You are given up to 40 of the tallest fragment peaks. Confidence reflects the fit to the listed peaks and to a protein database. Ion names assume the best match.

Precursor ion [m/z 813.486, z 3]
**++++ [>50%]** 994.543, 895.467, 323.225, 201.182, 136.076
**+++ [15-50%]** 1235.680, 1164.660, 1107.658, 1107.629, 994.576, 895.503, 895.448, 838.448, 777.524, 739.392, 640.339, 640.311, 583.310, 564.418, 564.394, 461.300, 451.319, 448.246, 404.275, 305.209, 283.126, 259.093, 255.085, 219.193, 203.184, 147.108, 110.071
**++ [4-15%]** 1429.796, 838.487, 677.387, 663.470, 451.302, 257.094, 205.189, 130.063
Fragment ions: 451.319 is y1 +K(+304.21) | 564.394 is y2 +L | 663.470 is y3 +V | 777.524 is y4 +N | 583.310 is b2 +(+304.21)-YD | 739.392 is b4 +GV | 838.448 is b5 +V | 895.467 is b6 +G | 994.543 is b7 +V | 1107.629 is b8 +L | 1164.660 is b9 +G | 1235.680 is b10 +A | 136.076 is imm Y
Proposed sequence: (+304.21)-YDGVVGVLGAIEAINVLK(+304.21) 99%
Modified residues: an iTRAQ 8-plex tag on the N-terminus and an iTRAQ 8-plex tag on K18
Chemical formula: C98[13C]14H188N26[15N]2O31
Intensity explained: 44%
Bond coverage: 12 of 17
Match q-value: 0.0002
Observed mass: 2437.436 Da

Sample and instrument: This one is from Arachis hypogaea. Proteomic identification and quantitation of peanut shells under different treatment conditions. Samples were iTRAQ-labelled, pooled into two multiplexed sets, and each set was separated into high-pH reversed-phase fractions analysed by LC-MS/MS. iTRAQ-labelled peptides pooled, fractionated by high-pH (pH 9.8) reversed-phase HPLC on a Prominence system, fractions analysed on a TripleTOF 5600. Sample details: run type: fraction series; material: shell; extract: high-pH reversed-phase peptide fraction; itraq channels: mixed treatment conditions. The peptides come from proteins digested with trypsin. Instrument = TripleTOF 5600.